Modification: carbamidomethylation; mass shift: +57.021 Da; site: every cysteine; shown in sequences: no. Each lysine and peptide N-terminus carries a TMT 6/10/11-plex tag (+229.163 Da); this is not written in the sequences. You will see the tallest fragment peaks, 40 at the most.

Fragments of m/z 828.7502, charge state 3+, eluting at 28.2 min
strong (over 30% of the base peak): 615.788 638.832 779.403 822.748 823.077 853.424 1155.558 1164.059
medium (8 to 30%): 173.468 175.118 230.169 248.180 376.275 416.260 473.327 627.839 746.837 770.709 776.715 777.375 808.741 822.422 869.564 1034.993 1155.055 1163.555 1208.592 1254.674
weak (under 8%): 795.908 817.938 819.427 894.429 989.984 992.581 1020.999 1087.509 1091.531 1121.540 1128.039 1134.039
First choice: FEKEFDSVQDSFELQR, carrying a sodium ion in place of a proton (+21.982 Da) at an undetermined site [0.90]
Precursor neutral mass: 2483.229 Da
Peak annotations:
y1 175.118
intact tag 230.169
y3 416.260
b6^2 638.832
y12^2 746.837
y6 779.403
b9^2 795.908
prec-H2O^3 822.748
prec-NH3^3 823.077
b10^2 853.424
y7 894.429
y14^2 989.984
b4 992.581
b13^2 1034.993
b14^2 1091.531
b15^2 1155.558
y10 1208.592

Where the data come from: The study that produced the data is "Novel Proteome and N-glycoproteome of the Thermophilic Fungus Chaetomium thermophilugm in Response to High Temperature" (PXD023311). Organism of origin: Thermochaetoides thermophila. Experimental condition: strain: CGMCC 3.17990; material: mycelium; medium: CCM medium; time: 3 days growth; temperature: 30, 50 and 55 °C mixed in one TMT set; fraction: 12. Enzymatic digestion was performed using trypsin. Mass spectrometer Q Exactive Plus, fragmentation HCD.